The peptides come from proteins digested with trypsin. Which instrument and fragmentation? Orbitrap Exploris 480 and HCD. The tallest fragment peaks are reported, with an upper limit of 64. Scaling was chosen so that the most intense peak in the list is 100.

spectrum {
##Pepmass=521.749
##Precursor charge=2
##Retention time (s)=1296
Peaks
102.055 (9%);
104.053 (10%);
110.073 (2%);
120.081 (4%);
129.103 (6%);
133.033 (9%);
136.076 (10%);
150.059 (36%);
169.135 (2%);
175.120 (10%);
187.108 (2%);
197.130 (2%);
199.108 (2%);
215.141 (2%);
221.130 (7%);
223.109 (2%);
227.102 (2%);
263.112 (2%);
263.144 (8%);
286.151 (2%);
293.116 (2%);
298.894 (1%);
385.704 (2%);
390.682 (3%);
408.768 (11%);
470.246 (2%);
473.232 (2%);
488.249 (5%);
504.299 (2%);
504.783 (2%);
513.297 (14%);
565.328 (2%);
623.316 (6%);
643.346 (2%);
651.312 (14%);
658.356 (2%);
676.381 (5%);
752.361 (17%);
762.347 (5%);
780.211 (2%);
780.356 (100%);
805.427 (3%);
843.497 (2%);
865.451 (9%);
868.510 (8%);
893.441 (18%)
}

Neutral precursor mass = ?
That works out to 1041.483 Da: (m/z − 1.00728) × 2.

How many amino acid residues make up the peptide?
8 residues long.

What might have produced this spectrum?
ERTTYEIM
ID confidence: almost certain
Lower-ranked matches: none found

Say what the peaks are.
150.059 y1, 263.144 y2, 286.151 b2, 488.249 b4, 651.312 b5, 780.356 b6, 390.682 b6^2, 893.441 b7, 762.347 b6-H2O, 102.055 a1, 623.316 a5, 752.361 a6, 865.451 a7, 293.116 internal-YE, 104.053 immonium M, 136.076 immonium Y

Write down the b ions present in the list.
b2, b4, b5, b6 and b7.

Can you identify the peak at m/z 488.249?
The signal at m/z 488.249 corresponds to b4, namely the first 4 residues (ERTT), charge 1+.

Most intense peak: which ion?
m/z 780.356 = b6; the first 6 residues (ERTTYE), charge 1+.